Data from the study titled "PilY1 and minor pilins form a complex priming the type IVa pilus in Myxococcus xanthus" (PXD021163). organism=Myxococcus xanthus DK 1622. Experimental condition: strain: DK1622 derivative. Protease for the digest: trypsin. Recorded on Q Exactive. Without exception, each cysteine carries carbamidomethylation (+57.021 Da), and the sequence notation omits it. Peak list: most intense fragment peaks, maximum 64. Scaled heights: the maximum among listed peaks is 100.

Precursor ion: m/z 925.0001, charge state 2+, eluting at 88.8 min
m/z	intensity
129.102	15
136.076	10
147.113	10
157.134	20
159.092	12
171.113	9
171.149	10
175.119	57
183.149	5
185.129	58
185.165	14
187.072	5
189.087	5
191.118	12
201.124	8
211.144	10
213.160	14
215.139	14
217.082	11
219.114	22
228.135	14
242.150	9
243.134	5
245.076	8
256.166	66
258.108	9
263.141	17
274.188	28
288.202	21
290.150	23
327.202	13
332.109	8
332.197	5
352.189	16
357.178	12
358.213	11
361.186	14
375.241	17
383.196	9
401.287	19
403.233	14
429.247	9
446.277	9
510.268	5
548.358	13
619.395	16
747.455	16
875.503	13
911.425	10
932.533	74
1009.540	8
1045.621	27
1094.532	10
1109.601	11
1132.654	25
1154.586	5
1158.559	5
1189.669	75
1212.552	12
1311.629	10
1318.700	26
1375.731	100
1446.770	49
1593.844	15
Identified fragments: 175.119: y1, 288.202: y2, 401.287: y3, 548.358: y4, 619.395: y5, 747.455: y6, 875.503: y7, 932.533: y8, 1045.621: y9, 1132.654: y10, 1189.669: y11, 1318.700: y12, 1375.731: y13, 1446.770: y14, 1593.844: y15, 185.129: b2, 256.166: b3, 403.233: b4, 157.134: a2, 375.241: a4, 171.113: internal LG, 187.072: internal GE, 191.118: internal AF-CO, 201.124: internal SL, 219.114: internal AF, 258.108: internal AGE, 290.150: internal AFA, 332.197: internal LAF
ID: ALAFAGEGSLGQQAFLLR - 0.99
Modifications: none
Elemental formula: C84H133N23O24
Precursor mass error: -2.0 ppm
Matched intensity: 68%
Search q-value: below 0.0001